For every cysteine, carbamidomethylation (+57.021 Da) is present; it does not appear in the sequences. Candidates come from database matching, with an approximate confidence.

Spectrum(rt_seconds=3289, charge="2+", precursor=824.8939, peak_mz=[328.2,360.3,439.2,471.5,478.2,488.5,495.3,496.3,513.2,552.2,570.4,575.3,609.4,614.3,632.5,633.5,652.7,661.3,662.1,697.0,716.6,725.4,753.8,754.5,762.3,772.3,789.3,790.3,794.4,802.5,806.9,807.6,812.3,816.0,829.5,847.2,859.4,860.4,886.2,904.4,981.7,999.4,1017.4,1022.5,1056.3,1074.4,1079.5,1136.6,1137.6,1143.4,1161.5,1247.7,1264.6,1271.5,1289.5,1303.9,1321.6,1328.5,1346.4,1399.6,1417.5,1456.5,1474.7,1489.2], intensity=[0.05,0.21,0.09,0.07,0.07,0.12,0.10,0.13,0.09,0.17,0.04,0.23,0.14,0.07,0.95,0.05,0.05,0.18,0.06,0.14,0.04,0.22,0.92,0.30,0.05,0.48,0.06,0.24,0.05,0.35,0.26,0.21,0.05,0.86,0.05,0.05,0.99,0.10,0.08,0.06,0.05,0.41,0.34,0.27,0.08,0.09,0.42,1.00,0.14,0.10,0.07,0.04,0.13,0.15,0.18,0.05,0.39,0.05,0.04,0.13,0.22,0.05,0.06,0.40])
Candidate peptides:
#1 AAGGAGQGGYGGLGSQGAGR | confident
Modified residues: none
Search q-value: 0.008
Termini: one end was not made by the enzyme
Assigned peaks:
y13	1136.6
y10	859.4
y7	632.5
y18 2+	753.8
precursor-H2O 2+	816.0
b10-H2O	772.3
y12	1079.5
b13-H2O	999.4
y15	1321.6
y9	802.5
b13	1017.4
y11	1022.5
b10	790.3
y6	575.3
b18	1417.5
y17 2+	725.4
y4	360.3
y15 2+	661.3
b16	1289.5
b8-H2O	552.2
y13 isotope	1137.6
b9-H2O	609.4
y16 2+	697.0
b7-NH3	496.3
b18-H2O	1399.6
y14	1264.6
y10 isotope	860.4
b7-H2O	495.3
b14	1074.4
b7	513.2
y7-H2O	614.3
b15	1161.5
y19 2+	789.3
b19	1474.7
b12	904.4
b19-H2O	1456.5
y7 isotope	633.5
b11-H2O	829.5
b5	328.2
b17-H2O	1328.5
y14-NH3	1247.7
b8	570.4

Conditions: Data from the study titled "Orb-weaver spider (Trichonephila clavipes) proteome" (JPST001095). This sample is of Trichonephila clavipes origin. Conditions of this sample: material: dragline silk. The enzyme used for digestion was trypsin. Instrument of acquisition: LTQ Orbitrap. Low-resolution MS/MS; allow 0.5 m/z on fragment masses.